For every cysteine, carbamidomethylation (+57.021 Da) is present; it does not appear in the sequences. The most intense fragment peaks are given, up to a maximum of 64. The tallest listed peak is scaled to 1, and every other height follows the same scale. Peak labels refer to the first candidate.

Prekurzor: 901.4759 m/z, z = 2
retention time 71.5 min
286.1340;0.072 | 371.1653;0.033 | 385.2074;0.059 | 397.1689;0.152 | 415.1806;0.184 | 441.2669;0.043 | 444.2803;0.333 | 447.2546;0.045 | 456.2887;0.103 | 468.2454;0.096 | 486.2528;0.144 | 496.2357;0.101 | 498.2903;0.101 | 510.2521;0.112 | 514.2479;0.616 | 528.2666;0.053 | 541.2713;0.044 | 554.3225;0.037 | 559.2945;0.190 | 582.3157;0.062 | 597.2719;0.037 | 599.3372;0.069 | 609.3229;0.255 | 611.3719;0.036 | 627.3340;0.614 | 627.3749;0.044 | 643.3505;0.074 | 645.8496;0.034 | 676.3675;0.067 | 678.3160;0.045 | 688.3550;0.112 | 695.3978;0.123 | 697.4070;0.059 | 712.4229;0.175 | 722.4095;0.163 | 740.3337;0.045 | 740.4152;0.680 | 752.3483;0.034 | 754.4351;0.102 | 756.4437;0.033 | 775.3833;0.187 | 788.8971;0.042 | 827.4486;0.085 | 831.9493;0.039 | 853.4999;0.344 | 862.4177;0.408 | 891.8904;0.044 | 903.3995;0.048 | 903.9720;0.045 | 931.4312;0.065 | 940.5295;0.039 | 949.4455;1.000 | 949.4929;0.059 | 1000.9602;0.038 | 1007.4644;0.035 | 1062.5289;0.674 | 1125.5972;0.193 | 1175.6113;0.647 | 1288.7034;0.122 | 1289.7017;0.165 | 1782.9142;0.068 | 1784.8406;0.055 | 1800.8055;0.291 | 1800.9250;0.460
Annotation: 949.4455 [y9], 740.4152 [b7], 1062.5289 [y10], 1175.6113 [y11], 514.2479 [b5], 627.3340 [b6], 862.4177 [y8], 853.4999 [b8], 444.2803 [y4], 609.3229 [b6-18], 775.3833 [y7], 415.1806 [b4], 712.4229 [a7], 1289.7017 [y12 M+1], 722.4095 [b7-18], 397.1689 [b4-18], 486.2528 [a5], 1288.7034 [y12], 688.3550 [y6], 496.2357 [b5-18], 599.3372 [a6], 931.4312 [y9-18], 385.2074 [int. GVEV], 441.2669 [int. VEVI], 940.5295 [b9]
First choice: EGVEVILISSSEDPVTK
Reliability: 99%
Also possible: n/a
Mods: none | Elemental formula: C78H132N18O30 | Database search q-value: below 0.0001 | Measured neutral mass: 1800.937 Da

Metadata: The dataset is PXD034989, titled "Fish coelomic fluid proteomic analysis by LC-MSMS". The digestion used trypsin. Tandem mass spectra were obtained on timsTOF Pro.